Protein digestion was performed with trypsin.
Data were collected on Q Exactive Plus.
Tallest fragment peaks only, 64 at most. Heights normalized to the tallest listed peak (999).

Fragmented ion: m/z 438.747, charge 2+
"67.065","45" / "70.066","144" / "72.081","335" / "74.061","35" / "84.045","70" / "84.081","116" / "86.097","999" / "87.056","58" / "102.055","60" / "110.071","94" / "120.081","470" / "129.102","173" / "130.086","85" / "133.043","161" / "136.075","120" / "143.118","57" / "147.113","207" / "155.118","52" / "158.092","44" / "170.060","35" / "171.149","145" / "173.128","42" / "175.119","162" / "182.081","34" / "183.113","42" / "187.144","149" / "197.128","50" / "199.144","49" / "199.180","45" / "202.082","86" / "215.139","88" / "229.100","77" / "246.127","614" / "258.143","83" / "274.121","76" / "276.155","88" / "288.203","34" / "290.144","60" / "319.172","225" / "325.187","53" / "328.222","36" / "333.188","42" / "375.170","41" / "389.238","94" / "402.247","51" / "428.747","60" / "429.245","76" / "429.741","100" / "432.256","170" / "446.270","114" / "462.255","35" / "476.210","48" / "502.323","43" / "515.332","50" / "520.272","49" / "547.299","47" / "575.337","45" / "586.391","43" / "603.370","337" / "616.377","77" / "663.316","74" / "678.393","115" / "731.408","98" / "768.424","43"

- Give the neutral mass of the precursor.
  The m/z less the proton mass (1.00728), all multiplied by 2, is 875.479 Da.

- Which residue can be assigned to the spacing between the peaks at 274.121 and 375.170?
  The separation is 101.049, consistent with threonine (T) at residue mass 101.048.

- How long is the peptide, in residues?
  The peptide is 7 residues long.

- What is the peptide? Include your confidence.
  C[Carbamidomethyl]ITLLEK - 99%

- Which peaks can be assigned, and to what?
  imm(L/I) at 86.097, a2 at 246.127, y5 at 603.370, y1 at 147.113, y1-H2O at 129.102, a1 at 133.043, imm(K-NH3) at 84.081, parent-H2O 2+ at 429.741, y3 at 389.238, y2 at 276.155, y1-NH3 at 130.086, y2-H2O at 258.143, b2 at 274.121, imm(E-H2O) at 84.045, imm(E) at 102.055, y4 at 502.323, b3 at 375.170, internal ITL at 328.222, imm(T) at 74.061

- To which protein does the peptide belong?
  PABS domain-containing protein (NEZAVI_LOCUS11106, A0A9P0HGS0), residues 92 to 98.